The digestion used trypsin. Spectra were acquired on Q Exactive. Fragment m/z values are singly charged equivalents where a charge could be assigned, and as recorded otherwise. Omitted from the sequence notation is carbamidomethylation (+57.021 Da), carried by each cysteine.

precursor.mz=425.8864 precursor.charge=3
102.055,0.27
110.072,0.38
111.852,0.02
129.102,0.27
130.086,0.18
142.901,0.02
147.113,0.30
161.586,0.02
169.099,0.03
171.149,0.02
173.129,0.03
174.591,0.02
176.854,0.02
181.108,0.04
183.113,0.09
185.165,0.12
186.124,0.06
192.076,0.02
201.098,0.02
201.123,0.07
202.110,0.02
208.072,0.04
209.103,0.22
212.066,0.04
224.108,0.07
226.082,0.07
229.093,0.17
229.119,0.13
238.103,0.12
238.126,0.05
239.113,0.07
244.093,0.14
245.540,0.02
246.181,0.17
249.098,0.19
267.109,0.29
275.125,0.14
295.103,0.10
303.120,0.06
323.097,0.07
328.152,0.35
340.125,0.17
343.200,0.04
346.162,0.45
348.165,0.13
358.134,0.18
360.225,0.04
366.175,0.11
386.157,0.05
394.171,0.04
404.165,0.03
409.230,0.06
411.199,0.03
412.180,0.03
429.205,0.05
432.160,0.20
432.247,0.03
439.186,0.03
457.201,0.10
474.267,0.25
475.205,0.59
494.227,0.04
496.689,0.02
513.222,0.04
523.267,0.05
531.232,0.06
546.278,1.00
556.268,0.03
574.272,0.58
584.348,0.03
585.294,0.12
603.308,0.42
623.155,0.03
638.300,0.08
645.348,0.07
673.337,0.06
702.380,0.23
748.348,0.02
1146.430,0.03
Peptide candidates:
- AHHEVVENNVK | very strong
Modifications: none; Theoretical neutral mass: 1274.6367 Da; Intensity explained: 82%; Cleavages seen: 9 of 10; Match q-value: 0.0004; Neutral mass: 1274.637 Da; Order taken from the database: A1-H2
Assigned peaks: 102.055 imm(E); 110.072 imm(H); 129.102 y1-H2O; 130.086 y1-NH3; 147.113 y1; 181.108 a2; 201.098 int(NN-CO); 201.123 int(EV-CO); 209.103 b2; 226.082 int(EN-H2O); 229.093 int(NN); 229.119 int(EV); 238.103 b4++; 239.113 int(HE-CO); 244.093 int(EN); 246.181 y2; 249.098 int(HE-H2O); 267.109 int(HE); 275.125 int(HH); 328.152 b3-H2O; 340.125 int(ENN-H2O); 343.200 y3-NH3; 346.162 b3; 348.165 int(HEV-H2O); 358.134 int(ENN); 360.225 y3; 366.175 int(HEV); 386.157 int(HHE-H2O); 404.165 int(HHE); 457.201 int(VENN); 474.267 y4; 475.205 b4; 546.278 a5; 556.268 b5-H2O; 574.272 b5; 585.294 y5-H2O; 603.308 y5; 645.348 a6; 673.337 b6; 702.380 y6